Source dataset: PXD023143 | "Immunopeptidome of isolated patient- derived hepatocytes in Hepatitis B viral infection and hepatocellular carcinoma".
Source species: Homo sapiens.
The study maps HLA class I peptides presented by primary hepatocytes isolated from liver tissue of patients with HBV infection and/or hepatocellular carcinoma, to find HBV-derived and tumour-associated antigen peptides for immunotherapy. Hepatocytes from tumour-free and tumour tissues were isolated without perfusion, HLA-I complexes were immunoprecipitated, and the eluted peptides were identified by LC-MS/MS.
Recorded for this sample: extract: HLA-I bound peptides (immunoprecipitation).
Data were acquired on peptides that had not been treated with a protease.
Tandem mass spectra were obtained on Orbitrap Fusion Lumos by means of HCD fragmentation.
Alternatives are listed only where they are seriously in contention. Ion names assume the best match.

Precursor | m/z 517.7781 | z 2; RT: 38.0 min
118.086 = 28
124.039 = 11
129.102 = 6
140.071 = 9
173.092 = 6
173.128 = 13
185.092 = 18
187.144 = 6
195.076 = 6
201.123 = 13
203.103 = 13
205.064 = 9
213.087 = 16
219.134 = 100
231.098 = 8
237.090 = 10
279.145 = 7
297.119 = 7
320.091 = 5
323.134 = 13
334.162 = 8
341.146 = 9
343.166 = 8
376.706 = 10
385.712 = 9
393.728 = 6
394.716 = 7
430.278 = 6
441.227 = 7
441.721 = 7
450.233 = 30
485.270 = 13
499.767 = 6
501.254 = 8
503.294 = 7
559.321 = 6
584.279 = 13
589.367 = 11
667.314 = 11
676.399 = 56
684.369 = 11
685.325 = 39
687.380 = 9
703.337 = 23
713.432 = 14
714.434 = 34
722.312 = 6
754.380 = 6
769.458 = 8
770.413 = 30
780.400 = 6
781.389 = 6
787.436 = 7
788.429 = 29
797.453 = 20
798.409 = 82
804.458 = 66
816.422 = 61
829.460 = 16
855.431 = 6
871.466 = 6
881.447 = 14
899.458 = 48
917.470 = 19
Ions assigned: 118.09: y1, 219.13: y2, 589.37: y5, 676.40: y6, 804.46: y7, 231.10: b2, 703.34: b6, 816.42: b7, 917.47: b8, 201.12: y2-18, 787.44: y7-17, 393.73: y7-18(2+), 213.09: b2-18, 341.15: b3-18, 584.28: b5-18, 685.33: b6-18, 343.17: b6-18(2+), 798.41: b7-18, 899.46: b8-18, 450.23: b8-18(2+), 203.10: a2, 788.43: a7
Hits:
1. ETQSRTITV 99%
Molecular formula: C42H75N13O17
Calculated monoisotopic mass: 1033.5404 Da
Error: +1.2 ppm
Matched intensity: 62%
Backbone bonds with an ion: 6 of 8
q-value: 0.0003
Precursor neutral mass: 1033.542 Da